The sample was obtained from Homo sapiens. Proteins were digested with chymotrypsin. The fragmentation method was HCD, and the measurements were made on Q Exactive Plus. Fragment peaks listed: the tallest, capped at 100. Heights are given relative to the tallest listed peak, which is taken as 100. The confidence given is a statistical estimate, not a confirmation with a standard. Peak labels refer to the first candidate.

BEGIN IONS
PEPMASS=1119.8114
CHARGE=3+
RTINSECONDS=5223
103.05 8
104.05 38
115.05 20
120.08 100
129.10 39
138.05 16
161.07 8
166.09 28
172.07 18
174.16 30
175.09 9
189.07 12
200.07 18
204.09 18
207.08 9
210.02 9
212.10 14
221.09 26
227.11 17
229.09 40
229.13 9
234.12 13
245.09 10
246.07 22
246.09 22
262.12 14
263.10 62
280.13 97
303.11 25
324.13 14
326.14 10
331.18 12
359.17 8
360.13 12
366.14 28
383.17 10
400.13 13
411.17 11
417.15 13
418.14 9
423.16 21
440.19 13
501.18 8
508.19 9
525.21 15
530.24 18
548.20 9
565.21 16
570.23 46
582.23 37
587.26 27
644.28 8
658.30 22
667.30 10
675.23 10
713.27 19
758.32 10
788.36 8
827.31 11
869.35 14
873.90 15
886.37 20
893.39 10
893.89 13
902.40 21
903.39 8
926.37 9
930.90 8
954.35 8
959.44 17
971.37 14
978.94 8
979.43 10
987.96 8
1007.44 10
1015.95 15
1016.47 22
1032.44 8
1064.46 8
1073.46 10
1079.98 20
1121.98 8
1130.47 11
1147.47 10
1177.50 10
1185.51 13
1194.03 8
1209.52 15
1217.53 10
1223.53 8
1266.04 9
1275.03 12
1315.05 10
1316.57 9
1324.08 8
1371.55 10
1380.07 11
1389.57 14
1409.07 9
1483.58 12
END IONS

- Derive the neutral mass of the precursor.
  Applying (m/z − 1.00728) × 3 yields 3356.412 Da.

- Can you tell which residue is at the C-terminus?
  The residue is phenylalanine (F).

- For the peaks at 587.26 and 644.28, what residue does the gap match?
  Measured gap 57.02 versus residue mass 57.02: a match to glycine (G).

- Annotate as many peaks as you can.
  104.05 [M immonium] | 115.05 [b2] | 120.08 [F immonium] | 161.07 [MG-CO internal] | 166.09 [y1] | 172.07 [GN internal] | 189.07 [MG internal] | 212.10 [NP internal] | 229.09 [b3] | 246.09 [NM internal] | 262.12 [y2-H2O] | 263.10 [y2-NH3] | 280.13 [y2] | 303.11 [NMG internal] | 326.14 [b4] | 359.17 [PGGF internal] | 360.13 [NMGG internal] | 366.14 [b5-NH3] | 383.17 [b5] | 411.17 [y3] | 423.16 [b6-NH3] | 440.19 [b6] | 508.19 [y5-NH3] | 525.21 [y5] | 565.21 [y6-NH3] | 570.23 [b7-NH3] | 582.23 [y6] | 587.26 [b7] | 644.28 [b8] | 713.27 [y7] | 758.32 [b9] | 827.31 [y8] | 869.35 [b10-NH3] | 886.37 [b10] | 893.39 [b21-H2O++] | 893.89 [b21-NH3++] | 902.40 [b21++] | 926.37 [b11-NH3] | 930.90 [b22++] | 954.35 [y10-NH3] | 971.37 [y10] | 978.94 [b23-NH3++] | 1007.44 [b24-NH3++] | 1015.95 [b24++] | 1064.46 [b25-NH3++] | 1130.47 [b13-NH3] | 1185.51 [b27-NH3++] | 1194.03 [b27++] | 1266.04 [b29++] | 1380.07 [b31-NH3++]

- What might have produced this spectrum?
  GGNPGGFGNQGGFGNSRGGGAGLGNNQGSNMGGGMNF
Confidence: 0.99

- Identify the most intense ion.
  The peak at m/z 120.08 is F immonium: the immonium ion of phenylalanine.

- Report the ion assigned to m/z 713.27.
  m/z 713.27 represents y7, namely the last 7 residues (MGGGMNF), charge 1+.

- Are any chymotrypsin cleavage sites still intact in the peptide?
  No cut occurred after F7, F13 and L23, so the count is 3.